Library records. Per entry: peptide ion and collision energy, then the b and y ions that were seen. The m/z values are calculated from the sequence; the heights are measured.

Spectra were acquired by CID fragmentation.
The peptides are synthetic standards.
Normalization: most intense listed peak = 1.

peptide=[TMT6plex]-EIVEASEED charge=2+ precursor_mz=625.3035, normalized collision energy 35
263.087 (0.320) y2; 392.130 (0.200) y3; 472.297 (0.120) b2
479.162 (0.400) y4; 550.199 (0.520) y5; 571.365 (0.440) b3
679.242 (0.360) y6; 700.408 (0.280) b4; 771.445 (0.760) b5
778.310 (0.040) y7; 858.477 (0.520) b6; 987.520 (1.000) b7

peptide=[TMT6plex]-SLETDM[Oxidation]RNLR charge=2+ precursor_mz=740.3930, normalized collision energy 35
288.203 (0.020) y2; 317.202 (0.020) b1; 402.246 (0.040) y3
430.286 (0.040) b2; 461.232 (0.020) y7^2; 558.347 (0.030) y4
559.329 (0.230) b3; 582.296 (0.020) y9^2; 596.795 (0.020) b8^2
653.337 (0.070) b9^2; 660.377 (0.040) b4; 705.382 (0.610) y5
775.404 (1.000) b5; 820.409 (0.010) y6; 921.457 (0.080) y7
922.439 (0.050) b6; 1078.540 (0.020) b7; 1192.583 (0.030) b8
1305.667 (0.080) b9

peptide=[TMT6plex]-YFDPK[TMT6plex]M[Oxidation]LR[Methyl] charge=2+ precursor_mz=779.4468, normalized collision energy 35
393.234 (0.030) b1; 452.286 (0.260) y5^2; 540.302 (0.030) b2
583.334 (0.010) y7^2; 655.329 (1.000) b3; 685.383 (0.010) b7^2
903.565 (0.590) y5; 1018.592 (0.020) y6; 1165.660 (0.030) y7
1369.759 (0.020) b7

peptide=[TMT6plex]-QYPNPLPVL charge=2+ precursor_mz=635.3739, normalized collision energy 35
231.170 (0.010) y2; 328.223 (0.550) y3; 358.229 (0.010) b1
521.292 (0.130) b2; 538.360 (0.100) y5; 618.345 (0.100) b3
732.388 (0.130) b4; 749.456 (0.020) y7; 942.525 (1.000) b6

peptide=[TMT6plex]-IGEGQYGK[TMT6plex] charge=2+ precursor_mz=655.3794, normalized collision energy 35
343.254 (0.250) b1; 376.276 (0.200) y1; 400.276 (0.120) b2
433.297 (0.320) y2; 484.256 (0.010) y7^2; 529.318 (0.810) b3
586.340 (0.120) b4; 596.361 (0.320) y3; 714.398 (0.260) b5
724.419 (0.100) y4; 781.441 (0.820) y5; 877.462 (0.210) b6
910.483 (0.100) y6; 934.483 (0.120) b7; 967.505 (1.000) y7

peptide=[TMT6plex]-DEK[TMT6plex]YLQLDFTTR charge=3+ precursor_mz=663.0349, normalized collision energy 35
345.197 (0.060) b1; 376.701 (0.010) y6^2; 416.252 (0.030) b3^2
474.240 (0.030) b2; 497.784 (0.090) b4^2; 524.283 (0.440) y4
554.326 (0.150) b5^2; 618.355 (0.170) b6^2; 639.310 (0.030) y5
674.897 (0.020) b7^2; 732.411 (1.000) b8^2; 752.394 (0.030) y6
757.432 (0.050) y10^2; 805.945 (0.070) b9^2; 821.954 (0.160) y11^2
856.469 (0.050) b10^2; 880.452 (0.090) y7; 906.993 (0.060) b11^2
993.536 (0.020) y8; 994.561 (0.010) b4; 1156.600 (0.010) y9

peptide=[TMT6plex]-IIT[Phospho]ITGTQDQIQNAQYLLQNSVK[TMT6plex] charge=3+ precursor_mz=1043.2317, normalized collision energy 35
343.254 (0.317) b1; 376.276 (0.983) y1; 402.742 (0.033) y5^2
456.338 (0.200) b2; 459.285 (0.017) y6^2; 475.344 (0.533) y2
515.827 (0.050) y7^2; 562.376 (0.433) y3; 597.358 (0.050) y8^2
637.352 (0.083) b3; 661.388 (0.100) y9^2; 676.419 (0.900) y4
696.906 (0.050) y10^2; 750.436 (0.250) b4; 753.927 (0.150) y11^2
804.478 (0.817) y5; 817.957 (0.167) y12^2; 851.484 (0.233) b5
874.499 (0.117) y13^2; 908.506 (0.300) b6; 917.562 (1.000) y6
938.528 (0.083) y14^2; 996.042 (0.133) y15^2; 1009.553 (0.183) b7
1030.646 (0.367) y7; 1060.071 (0.050) y16^2; 1110.595 (0.100) y17^2
1137.612 (0.233) b8; 1139.105 (0.133) y18^2; 1189.629 (0.150) y19^2
1193.709 (0.400) y8; 1252.639 (0.167) b9; 1321.768 (0.217) y9
1336.678 (0.033) y21^2; 1380.697 (0.300) b10; 1392.805 (0.117) y10
1493.781 (0.517) b11; 1506.848 (0.083) y11; 1621.840 (0.250) b12
1634.906 (0.050) y12; 1735.883 (0.083) b13; 1806.920 (0.167) b14
1934.979 (0.117) b15

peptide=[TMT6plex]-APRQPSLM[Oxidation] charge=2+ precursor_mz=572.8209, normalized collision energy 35
166.053 (0.020) y1; 279.137 (0.060) y2; 301.207 (0.440) b1
341.714 (0.250) b4^2; 366.169 (0.020) y3; 374.195 (0.010) y6^2
390.240 (0.030) b5^2; 398.260 (0.110) b2; 422.721 (0.010) y7^2
433.756 (0.130) b6^2; 463.222 (0.220) y4; 490.298 (1.000) b7^2
554.361 (0.210) b3; 591.281 (0.030) y5; 682.420 (0.120) b4
844.435 (0.530) y7; 866.505 (0.040) b6; 979.589 (0.060) b7

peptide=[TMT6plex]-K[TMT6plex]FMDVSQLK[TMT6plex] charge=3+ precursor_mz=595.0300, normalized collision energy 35
294.218 (0.030) b1^2; 367.752 (0.050) b2^2; 376.276 (0.190) y1
433.272 (0.070) b3^2; 489.360 (0.180) y2; 490.786 (1.000) b4^2
540.320 (0.180) b5^2; 583.836 (0.140) b6^2; 587.428 (0.020) b1
617.418 (0.060) y3; 647.865 (0.240) b7^2; 704.450 (0.290) y4
734.497 (0.010) b2; 803.519 (0.310) y5; 918.546 (0.040) y6
980.564 (0.040) b4; 1049.586 (0.010) y7; 1079.632 (0.010) b5
1166.664 (0.010) b6; 1196.655 (0.010) y8

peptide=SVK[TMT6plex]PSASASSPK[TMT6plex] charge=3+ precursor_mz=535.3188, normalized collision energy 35
237.168 (0.050) y2^2; 280.684 (0.080) y3^2; 376.276 (0.040) y1
400.247 (0.120) b6^2; 403.234 (0.010) y6^2; 443.763 (0.100) b7^2
473.328 (0.860) y2; 479.282 (0.500) b8^2; 522.798 (0.480) b9^2
544.366 (0.150) b3; 560.361 (0.160) y3; 566.314 (1.000) b10^2
614.840 (0.010) b11^2; 647.393 (0.260) y4; 709.424 (0.010) y10^2
718.430 (0.050) y5; 799.488 (0.030) b6; 805.462 (0.050) y6
886.520 (0.010) b7; 957.557 (0.010) b8; 1131.621 (0.010) b10